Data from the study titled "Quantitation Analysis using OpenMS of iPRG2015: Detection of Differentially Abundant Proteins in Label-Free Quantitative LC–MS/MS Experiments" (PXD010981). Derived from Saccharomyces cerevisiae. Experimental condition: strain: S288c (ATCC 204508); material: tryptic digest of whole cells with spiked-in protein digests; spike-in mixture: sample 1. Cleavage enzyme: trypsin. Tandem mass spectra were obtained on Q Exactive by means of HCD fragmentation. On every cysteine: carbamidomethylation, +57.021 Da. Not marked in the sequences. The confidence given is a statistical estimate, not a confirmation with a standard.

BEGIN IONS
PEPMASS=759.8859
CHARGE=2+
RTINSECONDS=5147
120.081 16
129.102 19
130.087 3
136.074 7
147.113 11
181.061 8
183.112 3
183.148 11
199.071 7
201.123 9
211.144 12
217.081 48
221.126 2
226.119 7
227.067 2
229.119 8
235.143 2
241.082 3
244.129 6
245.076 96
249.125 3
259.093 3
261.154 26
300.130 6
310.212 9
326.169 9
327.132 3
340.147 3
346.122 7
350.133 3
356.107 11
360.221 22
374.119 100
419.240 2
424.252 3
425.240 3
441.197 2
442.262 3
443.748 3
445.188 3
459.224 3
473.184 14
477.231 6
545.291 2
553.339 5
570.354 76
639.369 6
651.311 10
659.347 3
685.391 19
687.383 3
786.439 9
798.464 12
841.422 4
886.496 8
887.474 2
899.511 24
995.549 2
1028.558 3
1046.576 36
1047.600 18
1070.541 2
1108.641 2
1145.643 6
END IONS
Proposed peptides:
1. DEEVFTLDPIVNK | 0.99
Formula: C68H107N15O24 | Mass error: -2.7 ppm | Bonds covered: 10 of 12 | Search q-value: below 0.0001 | Observed mass: 1517.757 Da | Order not fixed by the main ion series: D1-E2, P9-I10
Annotation: 374.119 b3 | 245.076 b2 | 570.354 y5 | 217.081 a2 | 1046.576 y9 | 261.154 y2 | 899.511 y8 | 360.221 y3 | 685.391 y6 | 129.102 y1-H2O | 120.081 immonium F | 473.184 b4 | 211.144 int PI | 798.464 y7 | 183.148 int PI-CO | 147.113 y1 | 356.107 b3-H2O | 310.212 int PIV | 326.169 int LDP | 201.123 int EV-CO | 229.119 int EV | 346.122 a3 | 477.231 int EVFT | 244.129 y2-NH3 | 1145.643 y10 | 553.339 y5-NH3 | 424.252 int PIVN | 445.188 a4 | 1028.558 y9-H2O | 130.087 y1-NH3 | 227.067 b2-H2O